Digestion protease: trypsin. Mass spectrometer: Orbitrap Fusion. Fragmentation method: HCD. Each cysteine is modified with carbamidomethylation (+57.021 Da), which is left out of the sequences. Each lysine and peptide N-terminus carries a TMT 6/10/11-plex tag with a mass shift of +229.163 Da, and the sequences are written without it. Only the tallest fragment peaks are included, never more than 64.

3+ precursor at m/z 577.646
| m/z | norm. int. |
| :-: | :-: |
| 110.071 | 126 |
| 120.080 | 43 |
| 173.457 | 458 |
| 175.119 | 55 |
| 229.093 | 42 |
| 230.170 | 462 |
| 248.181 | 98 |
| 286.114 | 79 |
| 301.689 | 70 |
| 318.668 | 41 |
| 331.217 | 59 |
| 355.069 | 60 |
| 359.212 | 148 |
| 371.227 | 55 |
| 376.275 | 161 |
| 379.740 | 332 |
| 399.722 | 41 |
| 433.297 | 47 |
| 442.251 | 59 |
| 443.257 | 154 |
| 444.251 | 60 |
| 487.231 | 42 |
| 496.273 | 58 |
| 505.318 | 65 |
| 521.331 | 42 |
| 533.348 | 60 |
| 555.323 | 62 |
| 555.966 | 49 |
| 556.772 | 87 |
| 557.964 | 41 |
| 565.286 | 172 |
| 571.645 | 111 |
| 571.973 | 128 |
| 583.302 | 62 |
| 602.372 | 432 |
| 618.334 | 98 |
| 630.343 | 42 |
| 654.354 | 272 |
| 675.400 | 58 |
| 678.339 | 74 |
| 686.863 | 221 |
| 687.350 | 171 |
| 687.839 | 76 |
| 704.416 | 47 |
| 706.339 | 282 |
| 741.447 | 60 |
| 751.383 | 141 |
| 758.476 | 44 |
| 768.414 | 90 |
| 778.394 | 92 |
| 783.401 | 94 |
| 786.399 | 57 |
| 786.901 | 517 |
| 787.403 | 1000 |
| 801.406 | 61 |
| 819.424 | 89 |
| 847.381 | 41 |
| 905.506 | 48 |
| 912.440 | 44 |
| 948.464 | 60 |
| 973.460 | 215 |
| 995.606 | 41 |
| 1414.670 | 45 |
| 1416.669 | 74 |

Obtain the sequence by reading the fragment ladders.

Precursor m/z 577.646, charge 3+, neutral mass 1729.916 Da.

y ions, from the C-terminus, starting at water plus a proton (19.018):
y1 376.275: +357.257 = K(+229.16)
y2 505.318: +129.043 = E
y3 602.372: +97.054 = P
y4 758.476: +156.104 = R
Between the last y ion and the whole peptide (MH+): 972.45 = a gap, not read here

b series (read from the N-terminus; start 1.007, a proton):
b1 359.212: +358.205 = E with the terminal +229.16
b2 496.273: +137.061 = H
b3 583.302: +87.029 = S
b5 801.406: +218.104 = a gap consistent with A + F
b7 973.460: +172.054 = a gap consistent with D + G

These singly charged ions give only part of the sequence: EHS<gap 218.104><gap 172.054>RPEK.

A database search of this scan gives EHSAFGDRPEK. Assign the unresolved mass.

218.104 Da is AF, whose residues add up to 218.106.
172.054 Da is GD, whose residues add up to 172.048.
The peptide's calculated mass is 1729.915 Da.

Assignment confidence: 99%
Peak identities: 110.071 (imm. H), 120.080 (imm. F), 230.170 (tag ion), 301.689 (y3++), 318.668 (b4-H2O++), 331.217 (a1+), 359.212 (b1+), 371.227 (y4-NH3++), 376.275 (y1+), 379.740 (y4++), 487.231 (b7++), 496.273 (b2+), 505.318 (y2+), 556.772 (b8-NH3++), 565.286 (b8++), 571.645 (parent-H2O+++), 571.973 (parent-NH3+++), 583.302 (b3+), 602.372 (y3+), 618.334 (y9++), 678.339 (b10++), 686.863 (y10++), 741.447 (y4-NH3+), 758.476 (y4+), 783.401 (b5-H2O+), 801.406 (b5+), 973.460 (b7+)